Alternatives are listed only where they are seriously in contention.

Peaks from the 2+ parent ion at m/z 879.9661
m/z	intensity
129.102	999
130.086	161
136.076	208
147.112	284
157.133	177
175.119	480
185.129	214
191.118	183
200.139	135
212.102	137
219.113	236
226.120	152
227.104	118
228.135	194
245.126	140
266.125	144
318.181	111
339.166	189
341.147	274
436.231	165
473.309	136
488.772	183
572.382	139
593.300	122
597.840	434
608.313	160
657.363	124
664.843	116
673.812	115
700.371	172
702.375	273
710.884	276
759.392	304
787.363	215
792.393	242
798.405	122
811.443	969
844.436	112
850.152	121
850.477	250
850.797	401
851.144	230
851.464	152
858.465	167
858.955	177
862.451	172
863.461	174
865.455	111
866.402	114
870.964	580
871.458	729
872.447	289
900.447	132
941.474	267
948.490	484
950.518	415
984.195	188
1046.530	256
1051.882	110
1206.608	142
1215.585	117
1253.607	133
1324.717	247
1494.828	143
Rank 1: [Gln->pyro-Glu]-QLNPENIRPGGPAGLSR
Match probability: 90%
Runners-up: none found
PTMs: cyclisation to pyroglutamate on the N-terminus; Calculated mass: 1757.9173 Da; Bond coverage: 6 of 16; Measured neutral mass: 1757.918 Da; Residues whose order the peaks leave open: Q1-N3, P4-E5, N6-I7, P9-G10, G11-S16
Peak annotations:
m/z 811.443: y9+
m/z 871.458: prec-NH3++
m/z 870.964: prec-H2O++
m/z 948.490: b8+
m/z 175.119: y1+
m/z 597.840: y12++
m/z 950.518: y10-NH3+
m/z 759.392: y15-NH3++
m/z 710.884: y14++
m/z 341.147: NPE internal
m/z 702.375: y14-NH3++
m/z 792.393: b7+
m/z 339.166: b3+
m/z 226.120: GPA internal
m/z 245.126: y2-NH3+
m/z 212.102: PGG internal
m/z 657.363: y7+

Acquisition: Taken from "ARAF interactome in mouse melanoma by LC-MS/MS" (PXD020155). Taxon: Mus musculus. Sample conditions: strain: NRAS-mutated mouse melanoma cells; material: cultured melanoma cells; medium: HAM F-12 with 10% fetal bovine serum; extract: anti-ARAF immunoprecipitation, on-bead tryptic digest. For digestion, trypsin was used. Setup: Q Exactive HF-X, HCD.